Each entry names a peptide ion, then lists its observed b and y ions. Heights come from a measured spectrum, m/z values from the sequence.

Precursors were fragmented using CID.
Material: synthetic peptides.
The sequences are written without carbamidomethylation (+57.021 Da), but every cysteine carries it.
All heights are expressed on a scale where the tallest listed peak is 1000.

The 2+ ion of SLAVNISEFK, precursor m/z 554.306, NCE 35
(201.12 250) = b2+
(272.16 230) = b3+
(294.18 90) = y2+
(371.23 160) = b4+
(423.22 100) = y3+
(454.25 90) = y8++
(485.27 40) = b5+
(510.26 260) = y4+
(598.36 100) = b6+
(623.34 100) = y5+
(685.39 50) = b7+
(737.38 510) = y6+
(814.43 50) = b8+
(836.45 330) = y7+
(907.49 1000) = y8+
(961.50 50) = b9+

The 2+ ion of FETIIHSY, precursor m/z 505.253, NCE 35
(182.08 50) = y1+
(269.11 80) = y2+
(277.12 520) = b2+
(378.17 90) = b3+
(406.17 110) = y3+
(414.72 40) = b7++
(491.25 80) = b4+
(519.26 170) = y4+
(604.33 30) = b5+
(632.34 120) = y5+
(733.39 1000) = y6+
(741.39 80) = b6+
(828.43 50) = b7+
(862.43 30) = y7+

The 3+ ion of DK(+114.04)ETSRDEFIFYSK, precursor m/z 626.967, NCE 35
(234.14 20) = y2+
(358.17 40) = b2+
(397.21 40) = y3+
(416.20 20) = b6++
(473.71 40) = b7++
(487.21 50) = b3+
(524.75 10) = y8++
(538.24 120) = b8++
(544.28 150) = y4+
(602.80 90) = y9++
(611.77 110) = b9++
(646.32 110) = y10++
(657.36 110) = y5+
(668.31 70) = b10++
(696.84 240) = y11++
(741.85 40) = b11++
(761.36 1000) = y12++
(804.43 120) = y6+
(823.38 30) = b12++
(866.89 10) = b13++
(882.43 90) = y13++
(933.47 20) = y7+
(1048.50 10) = y8+

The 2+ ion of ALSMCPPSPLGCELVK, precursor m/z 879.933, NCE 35
(359.27 20) = y3+
(550.29 20) = y10++
(563.23 100) = b5+
(598.82 190) = y11++
(648.34 10) = y5+
(660.28 20) = b6+
(678.84 190) = y12++
(705.36 70) = y6+
(744.36 50) = y13++
(757.34 30) = b7+
(787.87 120) = y14++
(818.44 30) = y7+
(844.37 100) = b8+
(915.50 110) = y8+
(941.42 10) = b9+
(1002.53 20) = y9+
(1054.51 30) = b10+
(1099.58 80) = y10+
(1111.53 10) = b11+
(1196.63 1000) = y11+
(1271.56 10) = b12+
(1356.67 90) = y12+
(1400.60 20) = b13+
(1513.68 20) = b14+
(1612.75 50) = b15+

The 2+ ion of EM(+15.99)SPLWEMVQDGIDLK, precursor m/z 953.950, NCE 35
(364.12 17) = b3+
(375.22 333) = y3+
(444.25 50) = y8++
(461.17 33) = b4+
(488.31 50) = y4+
(509.77 50) = y9++
(545.33 317) = y5+
(574.25 33) = b5+
(660.36 350) = y6+
(667.33 33) = y11++
(723.87 17) = y12++
(760.33 200) = b6+
(772.39 600) = y13++
(788.41 383) = y7+
(815.91 267) = y14++
(887.48 517) = y8+
(889.38 217) = b7+
(1018.52 783) = y9+
(1020.42 150) = b8+
(1119.48 250) = b9+
(1147.57 1000) = y10+
(1247.54 83) = b10+
(1333.65 483) = y11+
(1362.57 100) = b11+
(1419.59 33) = b12+
(1446.73 33) = y12+
(1532.68 83) = b13+
(1543.78 283) = y13+
(1630.81 150) = y14+
(1647.70 100) = b14+
(1760.79 50) = b15+

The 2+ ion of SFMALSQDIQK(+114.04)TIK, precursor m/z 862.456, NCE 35
(260.20 20) = y2+
(361.24 150) = y3+
(366.15 130) = b3+
(437.19 190) = b4+
(544.31 10) = y8++
(550.27 170) = b5+
(587.82 90) = y9++
(603.38 290) = y4+
(637.30 80) = b6+
(644.37 80) = y10++
(679.89 160) = y11++
(682.34 20) = b11++
(731.44 300) = y5+
(732.86 120) = b12++
(745.41 310) = y12++
(765.36 40) = b7+
(789.40 20) = b13++
(818.94 30) = y13++
(844.53 370) = y6+
(880.39 70) = b8+
(959.55 410) = y7+
(993.47 100) = b9+
(1087.61 320) = y8+
(1121.53 70) = b10+
(1174.64 1000) = y9+
(1287.73 220) = y10+
(1358.76 80) = y11+
(1363.67 110) = b11+
(1464.72 40) = b12+
(1577.80 50) = b13+

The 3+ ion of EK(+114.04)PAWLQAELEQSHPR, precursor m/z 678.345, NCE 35
(272.17 90) = y2+
(372.19 40) = b2+
(409.23 40) = y3+
(433.73 20) = y7++
(469.24 10) = b3+
(496.26 30) = y4+
(519.77 10) = b8++
(533.77 30) = y9++
(584.29 20) = b9++
(597.80 40) = y10++
(624.32 40) = y5+
(640.84 60) = b10++
(654.34 450) = y11++
(747.38 90) = y12++
(753.36 40) = y6+
(769.39 10) = b12++
(782.90 20) = y13++
(812.90 10) = b13++
(831.42 1000) = y14++
(866.45 20) = y7+
(881.43 30) = b14++
(952.49 10) = y15++
(995.49 20) = y8+
(1038.54 10) = b8+
(1066.53 20) = y9+